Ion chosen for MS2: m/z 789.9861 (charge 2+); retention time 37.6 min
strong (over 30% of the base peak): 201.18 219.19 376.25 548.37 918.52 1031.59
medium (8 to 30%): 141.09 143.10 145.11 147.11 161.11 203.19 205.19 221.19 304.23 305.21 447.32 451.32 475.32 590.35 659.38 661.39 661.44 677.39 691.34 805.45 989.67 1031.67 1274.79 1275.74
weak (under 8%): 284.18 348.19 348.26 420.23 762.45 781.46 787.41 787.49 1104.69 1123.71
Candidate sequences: {"(itraq8)-AVDSQILPK(itraq8)": "99%"}
Modified residues: an iTRAQ 8-plex tag on the N-terminus and an iTRAQ 8-plex tag on K9 | Error: -1.6 ppm | Cleavages seen: 8 of 8 | Measured neutral mass: 1577.958 Da | Residues the ladder does not order: none
Peak identities: 348.26 a1; 376.25 b1; 447.32 a2; 451.32 y1; 475.32 b2; 548.37 y2; 590.35 b3; 659.38 b4-H2O; 661.44 y3; 677.39 b4; 805.45 b5; 918.52 b6; 1031.59 b7

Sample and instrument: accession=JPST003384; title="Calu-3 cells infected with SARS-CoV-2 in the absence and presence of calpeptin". organism=Homo sapiens. Sample conditions: strain: Calu-3; material: cells. The sample was digested using trypsin. Instrument used: TripleTOF 5600.